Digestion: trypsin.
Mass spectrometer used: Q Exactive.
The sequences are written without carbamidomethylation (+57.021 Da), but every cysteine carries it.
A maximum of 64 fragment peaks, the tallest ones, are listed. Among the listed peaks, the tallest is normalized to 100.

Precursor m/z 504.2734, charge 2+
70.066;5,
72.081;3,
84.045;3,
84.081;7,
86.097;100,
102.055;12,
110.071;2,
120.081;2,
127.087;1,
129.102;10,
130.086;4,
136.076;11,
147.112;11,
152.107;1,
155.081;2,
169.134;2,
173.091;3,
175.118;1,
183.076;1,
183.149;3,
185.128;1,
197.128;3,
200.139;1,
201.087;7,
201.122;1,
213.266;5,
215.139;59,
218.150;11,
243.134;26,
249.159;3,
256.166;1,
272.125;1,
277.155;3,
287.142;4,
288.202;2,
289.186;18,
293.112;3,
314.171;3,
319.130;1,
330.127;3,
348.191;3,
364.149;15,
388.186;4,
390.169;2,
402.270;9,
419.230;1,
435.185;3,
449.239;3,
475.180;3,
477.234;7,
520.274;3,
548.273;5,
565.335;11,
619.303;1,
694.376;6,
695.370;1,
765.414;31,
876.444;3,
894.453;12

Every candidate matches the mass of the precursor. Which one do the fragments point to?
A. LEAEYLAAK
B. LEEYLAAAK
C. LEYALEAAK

The answer is LEAEYLAAK, option A. Matched ions (b and y): 10 for A, 6 for B and 7 for C.

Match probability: 0.99
Fragment matches: y(1) +K (147.112), y(2) +A (218.150), y(3) +A (289.186), y(4) +L (402.270), y(5) +Y (565.335), y(6) +E (694.376), y(7) +A (765.414), y(8) +E (894.453), b(2) +LE (243.134), b(3) +A (314.171), y(1)-H2O (129.102), y(1)-NH3 (130.086), y(2)-H2O (200.139), y(2)-NH3 (201.122), y(8)-H2O (876.444), a(2) (215.139), int EA-CO (173.091), int EA-H2O (183.076), int LA (185.128), int EA (201.087), int YL-CO (249.159), int LAA (256.166), int YL (277.155), int EY (293.112), int EAE (330.127), int YLA (348.191), int AEY (364.149), int YLAA (419.230), int AEYL (477.234), imm E-H2O (84.045), imm K-NH3 (84.081), imm L/I (86.097), imm E (102.055), imm Y (136.076)